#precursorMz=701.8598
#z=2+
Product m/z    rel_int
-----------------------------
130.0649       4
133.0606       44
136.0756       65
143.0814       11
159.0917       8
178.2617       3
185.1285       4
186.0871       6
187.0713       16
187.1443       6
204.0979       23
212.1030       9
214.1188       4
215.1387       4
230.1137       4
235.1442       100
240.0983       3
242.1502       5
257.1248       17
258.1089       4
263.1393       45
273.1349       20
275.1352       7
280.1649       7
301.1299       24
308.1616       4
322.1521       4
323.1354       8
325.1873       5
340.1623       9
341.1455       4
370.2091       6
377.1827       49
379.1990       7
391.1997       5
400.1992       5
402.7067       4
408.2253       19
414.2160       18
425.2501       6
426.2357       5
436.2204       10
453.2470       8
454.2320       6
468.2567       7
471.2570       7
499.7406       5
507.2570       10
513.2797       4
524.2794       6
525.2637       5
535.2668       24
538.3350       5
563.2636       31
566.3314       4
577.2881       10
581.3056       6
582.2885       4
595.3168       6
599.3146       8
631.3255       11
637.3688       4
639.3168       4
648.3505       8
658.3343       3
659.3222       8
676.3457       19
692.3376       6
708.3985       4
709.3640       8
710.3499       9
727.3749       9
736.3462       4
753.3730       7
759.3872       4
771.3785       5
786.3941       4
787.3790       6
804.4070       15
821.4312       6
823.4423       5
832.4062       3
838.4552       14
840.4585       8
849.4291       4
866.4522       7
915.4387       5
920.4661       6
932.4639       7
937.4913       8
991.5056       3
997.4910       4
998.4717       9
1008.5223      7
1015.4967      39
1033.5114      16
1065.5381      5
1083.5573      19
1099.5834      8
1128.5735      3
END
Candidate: unidentified
Measured neutral mass: 1401.705 Da

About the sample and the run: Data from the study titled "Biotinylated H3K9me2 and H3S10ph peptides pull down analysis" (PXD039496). Species of origin: Mus musculus. Sample details: strain: EGFP-SSC cell line; material: spermatogonial stem cell lysate; treatment: H3S10ph peptide bait; time: 48 h differentiation co-culture; extract: biotin-streptavidin peptide pull-down, on-bead digest. Proteolysis: trypsin. The measurements were made on Orbitrap Fusion Lumos. Note that fragments of known charge are reported as if singly charged.